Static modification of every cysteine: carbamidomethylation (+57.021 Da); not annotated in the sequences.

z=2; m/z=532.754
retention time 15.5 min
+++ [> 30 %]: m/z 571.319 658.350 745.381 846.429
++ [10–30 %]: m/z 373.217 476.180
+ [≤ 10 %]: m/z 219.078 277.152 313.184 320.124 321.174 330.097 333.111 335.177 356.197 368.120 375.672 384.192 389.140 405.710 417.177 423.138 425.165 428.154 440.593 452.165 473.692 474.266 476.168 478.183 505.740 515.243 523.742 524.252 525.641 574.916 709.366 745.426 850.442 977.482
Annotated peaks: 373.217 [y3], 474.266 [y4], 571.319 [y5], 658.350 [y6], 745.381 [y7], 846.429 [y8], 219.078 [b2], 320.124 [b3], 476.180 [b5-H2O]
Peptide call: SMTSSPTPTR, probability 99%
Formula: C42H73N13O17S
Backbone bonds with an ion: 6 of 9
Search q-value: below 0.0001
Protein's organism: Caulobacter vibrioides
Neutral mass: 1063.493 Da
Peptide ends: one end was not made by the enzyme
Residues the ladder does not order: S1-M2, P8-R10

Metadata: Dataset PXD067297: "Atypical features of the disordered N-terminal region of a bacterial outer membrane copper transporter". Sample organism: Caulobacter vibrioides NA1000. Periplasmic/OM extraction with Zwittergent, FASP digestion with trypsin or trypsin/Glu-C, nanoElute C18 column, timsTOF Pro PASEF, Mascot search. Sample conditions: strain: NA1000; medium: PYE. Digest: trypsin. Which instrument? timsTOF Pro.